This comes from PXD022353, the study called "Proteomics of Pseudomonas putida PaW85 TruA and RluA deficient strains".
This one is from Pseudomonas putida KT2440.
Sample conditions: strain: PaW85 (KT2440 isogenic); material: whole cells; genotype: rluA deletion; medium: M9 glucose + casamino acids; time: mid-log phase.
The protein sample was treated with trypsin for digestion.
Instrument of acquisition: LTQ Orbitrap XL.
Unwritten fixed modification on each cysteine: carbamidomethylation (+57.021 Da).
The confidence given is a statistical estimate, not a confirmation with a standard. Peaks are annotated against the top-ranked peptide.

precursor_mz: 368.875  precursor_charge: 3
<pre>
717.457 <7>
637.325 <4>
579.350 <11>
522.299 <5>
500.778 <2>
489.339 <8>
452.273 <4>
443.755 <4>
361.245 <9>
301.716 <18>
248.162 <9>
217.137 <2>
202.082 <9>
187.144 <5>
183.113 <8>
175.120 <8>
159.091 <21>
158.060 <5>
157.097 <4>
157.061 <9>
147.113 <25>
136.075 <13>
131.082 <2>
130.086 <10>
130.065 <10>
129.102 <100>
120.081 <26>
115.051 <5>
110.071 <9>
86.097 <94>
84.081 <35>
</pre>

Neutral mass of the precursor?
1103.603 Da; that is (m/z − 1.00728) times 3.

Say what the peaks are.
mz,ion
84.081,imm(K-NH3)
86.097,imm(L/I)
129.102,y1-H2O
130.086,y1-NH3
147.113,y1
159.091,imm(W)
202.082,b2
248.162,y2
301.716,y5++
361.245,y3
443.755,y7-NH3++
452.273,y7++
489.339,y4
500.778,y8-NH3++
717.457,y6

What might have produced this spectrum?
1) SNWDIKLTK - 0.99

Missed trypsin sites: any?
The missed-cleavage count is 1, with no cut after K6.

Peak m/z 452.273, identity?
m/z 452.273 is identified as y7++, representing the last 7 residues (WDIKLTK), charge 2+.

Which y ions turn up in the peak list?
y1, y2, y3, y4, y5, y6 and y7.